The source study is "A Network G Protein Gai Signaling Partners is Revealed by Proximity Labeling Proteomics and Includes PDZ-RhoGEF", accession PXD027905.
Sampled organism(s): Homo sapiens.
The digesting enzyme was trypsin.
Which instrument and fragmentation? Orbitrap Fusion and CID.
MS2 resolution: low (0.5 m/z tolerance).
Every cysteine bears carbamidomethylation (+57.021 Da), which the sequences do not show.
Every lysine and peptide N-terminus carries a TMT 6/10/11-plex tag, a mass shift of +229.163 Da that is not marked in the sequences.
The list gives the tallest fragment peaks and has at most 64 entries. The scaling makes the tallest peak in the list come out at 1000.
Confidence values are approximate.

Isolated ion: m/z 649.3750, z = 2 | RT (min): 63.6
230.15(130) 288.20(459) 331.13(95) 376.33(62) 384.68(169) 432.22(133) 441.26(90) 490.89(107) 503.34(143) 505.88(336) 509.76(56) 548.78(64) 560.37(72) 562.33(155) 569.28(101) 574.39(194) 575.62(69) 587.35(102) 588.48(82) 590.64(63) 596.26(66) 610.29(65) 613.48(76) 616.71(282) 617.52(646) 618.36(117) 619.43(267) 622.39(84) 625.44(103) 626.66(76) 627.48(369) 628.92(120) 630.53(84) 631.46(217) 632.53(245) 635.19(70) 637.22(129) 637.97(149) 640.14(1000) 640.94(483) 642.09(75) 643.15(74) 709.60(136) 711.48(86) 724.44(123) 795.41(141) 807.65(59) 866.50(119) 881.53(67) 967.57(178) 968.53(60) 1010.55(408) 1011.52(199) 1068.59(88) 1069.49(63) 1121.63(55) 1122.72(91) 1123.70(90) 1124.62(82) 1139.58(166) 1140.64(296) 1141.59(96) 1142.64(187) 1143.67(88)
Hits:
1. TTAAHGLELR: 0.99
Modifications: only the fixed ones | Formula: C53[13C]4H97N16[15N]O17 | Theoretical neutral mass: 1296.7353 Da | Intensity explained: 41% | From protein: Asparagine synthetase [glutamine-hydrolyzing] (ASNS, P08243) | Order not shown by the fragments: none
Peak annotations:
prec-H2O++: 640.14
y2: 288.20
b8: 1010.55
b8++: 505.88
b8 isotope: 1011.52
b4: 574.39
y9: 967.57
b6++: 384.68
b9++: 562.33
b3: 503.34
y7: 795.41
b2: 432.22
y6: 724.44
y8: 866.50
y5: 587.35
b1: 331.13
b7++: 441.26
b5: 711.48
b7: 881.53
y9 isotope: 968.53